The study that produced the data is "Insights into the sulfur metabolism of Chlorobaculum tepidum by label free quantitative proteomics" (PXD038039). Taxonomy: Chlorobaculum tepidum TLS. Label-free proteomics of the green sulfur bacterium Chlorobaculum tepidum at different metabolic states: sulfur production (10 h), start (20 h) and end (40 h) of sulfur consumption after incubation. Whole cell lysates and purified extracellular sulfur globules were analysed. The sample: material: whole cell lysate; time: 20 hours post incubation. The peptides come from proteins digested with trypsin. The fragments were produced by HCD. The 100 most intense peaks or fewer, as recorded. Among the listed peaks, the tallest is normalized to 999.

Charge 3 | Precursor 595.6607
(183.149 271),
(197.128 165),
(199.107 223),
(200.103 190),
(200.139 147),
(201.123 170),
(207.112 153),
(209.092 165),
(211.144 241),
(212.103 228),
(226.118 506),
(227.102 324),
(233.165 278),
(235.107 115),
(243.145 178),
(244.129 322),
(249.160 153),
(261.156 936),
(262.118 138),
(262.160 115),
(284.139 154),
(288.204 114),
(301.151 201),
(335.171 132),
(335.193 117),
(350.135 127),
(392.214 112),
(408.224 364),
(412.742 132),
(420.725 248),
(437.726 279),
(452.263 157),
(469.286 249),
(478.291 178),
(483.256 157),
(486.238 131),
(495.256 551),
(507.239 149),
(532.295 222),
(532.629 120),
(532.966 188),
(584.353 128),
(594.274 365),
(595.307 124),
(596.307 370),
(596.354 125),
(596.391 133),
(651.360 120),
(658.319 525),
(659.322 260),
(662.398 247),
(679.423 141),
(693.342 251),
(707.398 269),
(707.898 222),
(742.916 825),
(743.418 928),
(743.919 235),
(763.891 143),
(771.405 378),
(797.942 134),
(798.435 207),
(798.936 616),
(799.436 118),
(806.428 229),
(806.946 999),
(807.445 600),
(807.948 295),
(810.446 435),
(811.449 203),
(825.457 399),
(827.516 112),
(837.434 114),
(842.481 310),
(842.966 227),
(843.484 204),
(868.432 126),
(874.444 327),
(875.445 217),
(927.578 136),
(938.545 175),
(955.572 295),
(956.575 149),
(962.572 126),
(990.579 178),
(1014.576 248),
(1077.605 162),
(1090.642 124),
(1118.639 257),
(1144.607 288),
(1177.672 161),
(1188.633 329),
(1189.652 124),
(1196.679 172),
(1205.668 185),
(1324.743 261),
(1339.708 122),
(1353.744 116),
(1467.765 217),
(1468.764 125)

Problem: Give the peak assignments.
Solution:
ion	m/z
y2 +NK	261.156
y3 +F	408.224
y4 +S	495.256
y5 +Y	658.319
y6 +L	771.405
y9 +PLY	1144.607
y11 2+ +IR	707.398
y12 2+ +A	742.916
y13 2+ +Q	806.946
b3 +TAQ	301.151
b9	1014.576
y2-H2O	243.145
y2-NH3	244.129
y13-H2O 2+	797.942
y13-NH3 2+	798.435
internal-QAIR	469.286
y2 M+1	262.160
y5 M+1	659.322
y11 2+ M+1	707.898
y12 2+ M+1	743.418
y12 2+ M+2	743.919
y13 2+ M+1	807.445
y13 2+ M+2	807.948

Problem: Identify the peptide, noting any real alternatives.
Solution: TAQAIRPLYLYSFNK (confident)

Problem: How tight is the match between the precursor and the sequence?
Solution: The deviation from the calculated m/z of 595.6613 is -1.0 ppm.